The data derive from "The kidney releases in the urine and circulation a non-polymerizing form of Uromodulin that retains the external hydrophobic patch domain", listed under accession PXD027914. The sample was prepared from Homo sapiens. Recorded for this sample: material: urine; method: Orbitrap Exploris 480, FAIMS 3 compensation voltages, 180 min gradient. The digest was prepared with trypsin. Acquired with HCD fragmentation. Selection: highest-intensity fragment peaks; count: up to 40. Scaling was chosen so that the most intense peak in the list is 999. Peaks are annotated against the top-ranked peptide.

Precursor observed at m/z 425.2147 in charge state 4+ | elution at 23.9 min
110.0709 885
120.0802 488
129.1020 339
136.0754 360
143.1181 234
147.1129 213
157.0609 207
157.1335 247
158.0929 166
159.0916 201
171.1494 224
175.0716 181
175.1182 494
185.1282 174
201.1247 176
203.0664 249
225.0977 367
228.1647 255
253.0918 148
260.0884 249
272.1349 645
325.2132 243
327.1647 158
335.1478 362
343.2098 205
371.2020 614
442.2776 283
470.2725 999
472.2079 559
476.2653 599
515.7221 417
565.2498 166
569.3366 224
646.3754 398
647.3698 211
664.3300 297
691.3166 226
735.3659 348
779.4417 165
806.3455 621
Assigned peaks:
- 175.1182: y1
- 335.1478: y2
- 691.3166: y5
- 806.3455: y6
- 472.2079: y7++
- 515.7221: y8++
- 565.2498: y9++
- 664.3300: y11++
- 272.1349: b2
- 371.2020: b3
- 470.2725: b4
- 569.3366: b5
- 158.0929: y1-NH3
- 343.2098: a3
- 442.2776: a4
- 225.0977: int. SH
- 253.0918: int. HD
- 110.0709: Imm-H
Peptide matches: {"DRVVVVSHDENLC[Carbamidomethyl]R": "99%"}
Mods: carbamidomethylation on C13 | Molecular formula: C69H116N24O24S | Calculated monoisotopic mass: 1696.8315 Da | Intensity explained: 56% | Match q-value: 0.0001 | Protein: Lysophospholipase D GDPD3 (GDPD3, Q7L5L3) | Organism: Homo sapiens | Neutral mass: 1696.830 Da | Order not shown by the fragments: D1-R2, E10-L12